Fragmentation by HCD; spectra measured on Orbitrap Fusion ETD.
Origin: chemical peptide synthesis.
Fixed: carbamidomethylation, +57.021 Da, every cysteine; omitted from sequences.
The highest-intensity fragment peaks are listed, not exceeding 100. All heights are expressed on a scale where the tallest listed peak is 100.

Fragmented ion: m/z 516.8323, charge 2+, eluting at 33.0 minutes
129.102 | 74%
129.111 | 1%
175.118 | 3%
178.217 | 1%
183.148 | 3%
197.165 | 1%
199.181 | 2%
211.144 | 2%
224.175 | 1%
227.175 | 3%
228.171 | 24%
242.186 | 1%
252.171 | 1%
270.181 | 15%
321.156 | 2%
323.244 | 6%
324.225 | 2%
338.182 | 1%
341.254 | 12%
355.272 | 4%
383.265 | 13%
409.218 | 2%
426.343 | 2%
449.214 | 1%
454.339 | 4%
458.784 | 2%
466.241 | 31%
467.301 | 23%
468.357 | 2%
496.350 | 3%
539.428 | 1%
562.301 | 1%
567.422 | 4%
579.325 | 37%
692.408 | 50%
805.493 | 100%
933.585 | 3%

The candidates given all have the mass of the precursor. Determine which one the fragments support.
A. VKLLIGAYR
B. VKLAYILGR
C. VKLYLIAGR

A, that is, VKLLIGAYR. Match counts for b and y ions: 13 for A, 7 for B and 7 for C.

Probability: 99%
Assigned peaks:
m/z 805.493: y_7
m/z 692.408: y_6
m/z 579.325: y_5
m/z 466.241: y_4
m/z 228.171: b_2
m/z 467.301: y_8^2
m/z 341.254: b_3
m/z 323.244: b_3-18
m/z 454.339: b_4
m/z 355.272: KLL internal
m/z 567.422: b_5
m/z 175.118: y_1
m/z 933.585: y_8
m/z 227.175: LL internal
m/z 468.357: KLLI internal
m/z 426.343: a_4
m/z 324.225: b_3-17
m/z 458.784: y_8-17^2
m/z 199.181: LL-28 internal
m/z 211.144: b_2-17
m/z 321.156: y_2-17
m/z 409.218: y_3
m/z 539.428: a_5
m/z 449.214: y_4-17
m/z 129.111: imm R
m/z 242.186: KL internal
m/z 338.182: y_2
m/z 562.301: y_5-17